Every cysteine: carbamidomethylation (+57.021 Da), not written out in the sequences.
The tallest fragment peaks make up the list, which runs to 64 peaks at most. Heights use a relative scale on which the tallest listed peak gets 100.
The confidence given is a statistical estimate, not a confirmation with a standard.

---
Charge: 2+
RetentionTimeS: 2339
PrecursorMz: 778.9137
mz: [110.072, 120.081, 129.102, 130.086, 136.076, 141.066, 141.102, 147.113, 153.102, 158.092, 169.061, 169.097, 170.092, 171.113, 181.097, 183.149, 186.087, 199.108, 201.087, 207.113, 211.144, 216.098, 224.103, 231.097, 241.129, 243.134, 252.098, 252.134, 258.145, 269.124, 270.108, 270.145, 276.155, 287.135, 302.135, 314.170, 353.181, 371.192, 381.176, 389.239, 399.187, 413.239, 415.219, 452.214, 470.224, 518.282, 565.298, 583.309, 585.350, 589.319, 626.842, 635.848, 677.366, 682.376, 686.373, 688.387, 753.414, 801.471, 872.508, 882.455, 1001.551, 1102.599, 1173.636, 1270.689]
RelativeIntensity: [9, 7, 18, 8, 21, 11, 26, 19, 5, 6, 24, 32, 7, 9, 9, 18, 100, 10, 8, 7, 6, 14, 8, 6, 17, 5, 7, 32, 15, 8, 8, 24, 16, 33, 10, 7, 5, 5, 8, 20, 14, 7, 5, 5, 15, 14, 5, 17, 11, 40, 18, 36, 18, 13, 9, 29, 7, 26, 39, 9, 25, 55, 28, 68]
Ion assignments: 147.113 [y1]; 276.155 [y2]; 389.239 [y3]; 518.282 [y4]; 589.319 [y5]; 688.387 [y6]; 801.471 [y7]; 872.508 [y8]; 1001.551 [y9]; 1102.599 [y10]; 1173.636 [y11]; 1270.689 [y12]; 635.848 [y12^2+]; 686.373 [y13^2+]; 186.087 [b2]; 287.135 [b3]; 129.102 [y1-H2O]; 130.086 [y1-NH3]; 258.145 [y2-H2O]; 626.842 [y12-H2O^2+]; 677.366 [y13-H2O^2+]; 169.061 [b2-NH3]; 269.124 [b3-H2O]; 270.108 [b3-NH3]; 158.092 [a2]; 141.102 [int. PA-CO]; 169.097 [int. PA]; 171.113 [int. VA]; 181.097 [int. TP-H2O]; 199.108 [int. TP]; 201.087 [int. EA]; 216.098 [int. NT]; 231.097 [int. TE]; 243.134 [int. EL]; 252.134 [int. TPA-H2O]; 270.145 [int. TPA]; 302.135 [int. ATE]; 314.170 [int. EAL]; 371.192 [int. TPAT]; 399.187 [int. PATE]; 413.239 [int. EALV]; 415.219 [int. TEAL]; 470.224 [int. PATEA]; 583.309 [int. PATEAL]
Peptide call: ANTPATEALVAELEK
Certainty: 0.99
PTMs: none | Molecular formula: C67H113N17O25 | Theoretical neutral mass: 1555.8094 Da | Share of listed intensity explained: 83% | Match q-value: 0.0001 | Protein's organism: Roseburia intestinalis | Residues whose order the peaks leave open: A1-N2

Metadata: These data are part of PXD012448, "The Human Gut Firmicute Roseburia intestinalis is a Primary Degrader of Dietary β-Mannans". The sample material stems from Roseburia intestinalis L1-82. The protein sample was treated with trypsin for digestion. Spectra were recorded on Q Exactive using HCD fragmentation.